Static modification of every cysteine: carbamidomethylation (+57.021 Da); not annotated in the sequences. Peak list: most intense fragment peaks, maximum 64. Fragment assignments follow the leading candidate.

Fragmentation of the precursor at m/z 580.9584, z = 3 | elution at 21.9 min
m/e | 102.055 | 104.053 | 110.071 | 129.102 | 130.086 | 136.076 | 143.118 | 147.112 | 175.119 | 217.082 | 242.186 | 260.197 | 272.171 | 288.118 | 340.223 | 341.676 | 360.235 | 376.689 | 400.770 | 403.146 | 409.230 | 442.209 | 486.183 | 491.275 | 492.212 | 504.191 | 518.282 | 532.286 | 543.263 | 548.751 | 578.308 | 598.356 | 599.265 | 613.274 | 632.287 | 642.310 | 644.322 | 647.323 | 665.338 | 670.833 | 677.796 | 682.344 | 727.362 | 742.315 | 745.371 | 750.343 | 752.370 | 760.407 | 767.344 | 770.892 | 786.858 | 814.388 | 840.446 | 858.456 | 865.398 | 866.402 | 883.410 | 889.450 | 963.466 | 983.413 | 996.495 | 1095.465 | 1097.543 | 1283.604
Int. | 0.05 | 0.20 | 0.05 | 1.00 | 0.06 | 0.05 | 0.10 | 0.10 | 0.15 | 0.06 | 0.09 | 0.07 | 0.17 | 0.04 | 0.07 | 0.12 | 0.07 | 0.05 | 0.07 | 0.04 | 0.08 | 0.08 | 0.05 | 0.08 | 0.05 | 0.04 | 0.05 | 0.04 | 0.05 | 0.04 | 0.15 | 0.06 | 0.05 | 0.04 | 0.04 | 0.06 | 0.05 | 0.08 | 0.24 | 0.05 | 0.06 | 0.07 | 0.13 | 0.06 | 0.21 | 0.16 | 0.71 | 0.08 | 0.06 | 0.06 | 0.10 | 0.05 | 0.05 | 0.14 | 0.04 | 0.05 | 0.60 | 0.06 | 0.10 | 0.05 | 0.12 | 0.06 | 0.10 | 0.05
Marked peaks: {"175.119": "y1 +R", "360.235": "y3 +GK", "491.275": "y4 +M", "578.308": "y5 +S", "665.338": "y6 +S", "752.370": "y7 +S", "376.689": "y7²⁺", "883.410": "y8 +M", "442.209": "y8²⁺", "996.495": "y9 +I", "1097.543": "y10 +T", "1283.604": "y12 +GE", "642.310": "y12²⁺", "750.343": "y14²⁺ +SE", "814.388": "y15²⁺ +K", "543.263": "y15³⁺", "242.186": "b2 +LK", "644.322": "b6", "745.371": "b7 +T", "858.456": "b8 +I", "647.323": "y6-H2O", "865.398": "y8-H2O", "727.362": "b7-H2O", "840.446": "b8-H2O", "217.082": "internal-SE", "288.118": "internal-GET", "403.146": "internal-SEGE", "102.055": "E immonium", "104.053": "M immonium"}
Leading candidate: LKSEGETIMSSSMGKR
Certainty: 99%
Mods: none | Theoretical neutral mass: 1739.8546 Da | Share of listed intensity explained: 54% | Backbone bonds with an ion: 12 of 15 | Organism: Homo sapiens

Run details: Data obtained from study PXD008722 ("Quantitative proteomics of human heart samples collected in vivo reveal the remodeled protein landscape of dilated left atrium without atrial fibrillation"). The sample under study is from Homo sapiens. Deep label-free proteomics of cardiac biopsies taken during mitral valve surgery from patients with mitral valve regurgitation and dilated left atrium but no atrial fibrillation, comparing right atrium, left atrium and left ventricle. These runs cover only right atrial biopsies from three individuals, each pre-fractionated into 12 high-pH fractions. Sample details: material: right atrium biopsy; clinical group: mitral valve regurgitation; fraction: 2. Digest: trypsin. Precursors were fragmented using HCD; instrument: Q Exactive.